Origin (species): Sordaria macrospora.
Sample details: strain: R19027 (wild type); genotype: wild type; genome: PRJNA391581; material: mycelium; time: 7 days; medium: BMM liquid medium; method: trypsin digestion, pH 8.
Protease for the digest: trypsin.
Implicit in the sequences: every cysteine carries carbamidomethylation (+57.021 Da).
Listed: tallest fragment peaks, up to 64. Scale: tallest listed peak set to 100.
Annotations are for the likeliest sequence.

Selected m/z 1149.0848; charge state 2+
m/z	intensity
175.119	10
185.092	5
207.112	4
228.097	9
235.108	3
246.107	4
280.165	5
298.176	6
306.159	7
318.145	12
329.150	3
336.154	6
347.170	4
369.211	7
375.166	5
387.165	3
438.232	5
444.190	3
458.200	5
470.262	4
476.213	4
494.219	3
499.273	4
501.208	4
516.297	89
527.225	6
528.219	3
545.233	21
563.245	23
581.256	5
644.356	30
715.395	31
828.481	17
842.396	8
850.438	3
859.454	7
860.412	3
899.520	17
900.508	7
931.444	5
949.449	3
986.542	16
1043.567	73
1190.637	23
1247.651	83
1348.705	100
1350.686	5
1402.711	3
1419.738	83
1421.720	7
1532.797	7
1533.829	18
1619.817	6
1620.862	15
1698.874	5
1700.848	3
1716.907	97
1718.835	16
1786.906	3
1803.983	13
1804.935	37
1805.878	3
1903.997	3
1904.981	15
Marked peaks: y1 +R 175.12, y2 +M 306.16, y4 +PI 516.30, y5 +Q 644.36, y6 +A 715.40, y7 +L 828.48, y8 +A 899.52, y9 +S 986.54, y10 +G 1043.57, y11 +F 1190.64, y12 +G 1247.65, y13 +T 1348.71, y14 +A 1419.74, y15 +L 1532.80, y17 +PS 1716.91, y19 +TS 1904.98, b3 +GTS 246.11, b5 +FT 494.22, b6 +S 581.26, b10 949.45, y4-NH3 499.27, y14-NH3 1402.71, y17-H2O 1698.87, y17-NH3++ 850.44, y18-NH3 1786.91, b3-H2O 228.10, b4-H2O 375.17, b5-H2O 476.21, b6-H2O 563.25, b9-H2O 860.41, b10-H2O 931.44, internal SP 185.09, internal SF-CO 207.11, internal SF 235.11, internal PSL-H2O 280.17, internal PSL 298.18, internal TSF-H2O 318.15, internal TSF 336.15, internal PSLA 369.21, internal PSLAT 470.26
Assignment: GTSFTSPSLATGFGSALAQPIMR (0.99)
Modifications: none | Theoretical neutral mass: 2296.1522 Da | Matched intensity: 80% | Backbone bonds with an ion: 18 of 22 | Taxon: Sordaria macrospora | Neutral mass: 2296.155 Da | Stretches of unproven order: G1-S3, P7-S8, P20-I21